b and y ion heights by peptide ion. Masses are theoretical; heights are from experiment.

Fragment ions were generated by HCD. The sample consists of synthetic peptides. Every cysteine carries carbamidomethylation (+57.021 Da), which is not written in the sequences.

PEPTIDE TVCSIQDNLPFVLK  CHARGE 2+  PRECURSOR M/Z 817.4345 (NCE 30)
1) mz = 603.386 i = 100 annotation = y5
2) mz = 1073.599 i = 71 annotation = y9
3) mz = 945.540 i = 45 annotation = y8
4) mz = 201.123 i = 38 annotation = b2
5) mz = 361.154 i = 31 annotation = b3
6) mz = 1273.715 i = 31 annotation = y11
7) mz = 260.197 i = 28 annotation = y2
8) mz = 1186.683 i = 26 annotation = y10
9) mz = 1433.746 i = 23 annotation = y12
10) mz = 830.513 i = 21 annotation = y7
11) mz = 147.113 i = 19 annotation = y1
12) mz = 716.471 i = 18 annotation = y6
13) mz = 1031.483 i = 8 annotation = b9
14) mz = 448.186 i = 5 annotation = b4

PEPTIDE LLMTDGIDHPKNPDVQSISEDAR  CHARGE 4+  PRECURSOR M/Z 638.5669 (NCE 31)
1) mz = 577.258 i = 100 annotation = y5
2) mz = 777.374 i = 73 annotation = y7
3) mz = 246.156 i = 68 annotation = y2
4) mz = 778.389 i = 39 annotation = y14 2+
5) mz = 690.342 i = 36 annotation = y6
6) mz = 905.432 i = 28 annotation = y8
7) mz = 227.175 i = 16 annotation = b2
8) mz = 490.226 i = 14 annotation = y4
9) mz = 361.183 i = 12 annotation = y3
10) mz = 608.794 i = 12 annotation = y11 2+
11) mz = 1004.501 i = 10 annotation = y9
12) mz = 175.119 i = 10 annotation = y1
13) mz = 774.380 i = 9 annotation = b14 2+
14) mz = 1216.580 i = 4 annotation = y11
15) mz = 996.482 i = 4 annotation = b9
16) mz = 453.220 i = 4 annotation = y8 2+
17) mz = 846.919 i = 4 annotation = y15 2+
18) mz = 592.298 i = 4 annotation = b16 3+
19) mz = 1330.623 i = 4 annotation = y12
20) mz = 698.335 i = 4 annotation = y19 3+
21) mz = 729.863 i = 3 annotation = y13 2+
22) mz = 611.318 i = 3 annotation = b11 2+
23) mz = 603.290 i = 2 annotation = y16 3+
24) mz = 389.190 i = 2 annotation = y7 2+

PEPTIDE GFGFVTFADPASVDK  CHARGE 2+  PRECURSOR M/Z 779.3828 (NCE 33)
1) mz = 616.330 i = 100 annotation = y6
2) mz = 1050.510 i = 57 annotation = y10
3) mz = 262.119 i = 44 annotation = b3
4) mz = 205.097 i = 31 annotation = b2
5) mz = 949.463 i = 25 annotation = y9
6) mz = 1149.579 i = 22 annotation = y11
7) mz = 802.394 i = 22 annotation = y8
8) mz = 147.113 i = 21 annotation = y1
9) mz = 448.240 i = 18 annotation = y4
10) mz = 409.187 i = 17 annotation = b4
11) mz = 731.357 i = 16 annotation = y7
12) mz = 508.255 i = 8 annotation = b5
13) mz = 519.277 i = 6 annotation = y5

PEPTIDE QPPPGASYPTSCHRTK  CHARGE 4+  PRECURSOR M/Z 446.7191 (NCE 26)
1) mz = 493.745 i = 100 annotation = y8 2+
2) mz = 329.499 i = 18 annotation = y8 3+
3) mz = 575.277 i = 16 annotation = y9 2+
4) mz = 520.253 i = 12 annotation = y14 3+
5) mz = 618.793 i = 9 annotation = y10 2+
6) mz = 445.219 i = 8 annotation = y7 2+
7) mz = 635.315 i = 8 annotation = b7
8) mz = 548.283 i = 7 annotation = b6
9) mz = 788.383 i = 7 annotation = y6
10) mz = 323.171 i = 6 annotation = b3
11) mz = 477.246 i = 5 annotation = b5
12) mz = 394.695 i = 4 annotation = y6 2+
13) mz = 487.902 i = 4 annotation = y13 3+
14) mz = 889.431 i = 4 annotation = y7
15) mz = 731.349 i = 4 annotation = y13 2+
16) mz = 682.822 i = 2 annotation = y12 2+
17) mz = 986.484 i = 2 annotation = y8
18) mz = 654.312 i = 2 annotation = y11 2+
19) mz = 383.854 i = 1 annotation = y9 3+
20) mz = 147.113 i = 1 annotation = y1
21) mz = 248.160 i = 1 annotation = y2